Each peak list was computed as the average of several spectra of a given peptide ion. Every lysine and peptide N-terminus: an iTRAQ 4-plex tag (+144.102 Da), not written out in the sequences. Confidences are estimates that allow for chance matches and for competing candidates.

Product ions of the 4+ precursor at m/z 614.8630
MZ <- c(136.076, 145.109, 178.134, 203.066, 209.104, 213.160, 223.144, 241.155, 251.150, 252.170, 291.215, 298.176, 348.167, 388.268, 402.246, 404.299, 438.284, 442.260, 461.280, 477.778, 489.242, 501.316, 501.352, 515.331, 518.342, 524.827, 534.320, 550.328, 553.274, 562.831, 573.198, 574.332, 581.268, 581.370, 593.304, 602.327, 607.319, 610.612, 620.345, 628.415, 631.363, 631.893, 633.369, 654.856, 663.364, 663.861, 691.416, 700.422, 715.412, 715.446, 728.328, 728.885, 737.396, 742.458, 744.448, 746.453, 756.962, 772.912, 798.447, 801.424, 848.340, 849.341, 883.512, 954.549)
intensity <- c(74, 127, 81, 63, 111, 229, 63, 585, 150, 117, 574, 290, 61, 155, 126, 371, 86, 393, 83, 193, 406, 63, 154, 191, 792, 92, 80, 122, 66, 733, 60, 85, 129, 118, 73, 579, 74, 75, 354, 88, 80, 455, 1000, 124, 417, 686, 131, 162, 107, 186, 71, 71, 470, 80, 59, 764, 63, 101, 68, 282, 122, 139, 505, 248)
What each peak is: y5 663.364, y7 2+ +LK 524.827, y8 2+ +I 581.370, y9 2+ +T 631.893, y10 2+ +H 700.422, y11 2+ +L 756.962, b3 +QSE 489.242, b4 +I 602.327, b5 +I 715.412, y10-H2O 2+ 691.416, b6-H2O 798.447, a4 574.332, precursor-NH3 4+ 610.612, cleaved tag 145.109
Best candidate: QSEIITQLHTILKPFMLR
Match confidence: 99%
Could also be: none found
Modified residues: only the fixed ones; Chemical formula: C107[13C]6H190N28[15N]2O28S; Explained intensity: 20%; Order not fixed by the main ion series: Q1-E3, T6-Q7, L12-K13, P14-R18

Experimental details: This one is from Plasmodium falciparum. These are HCD spectra.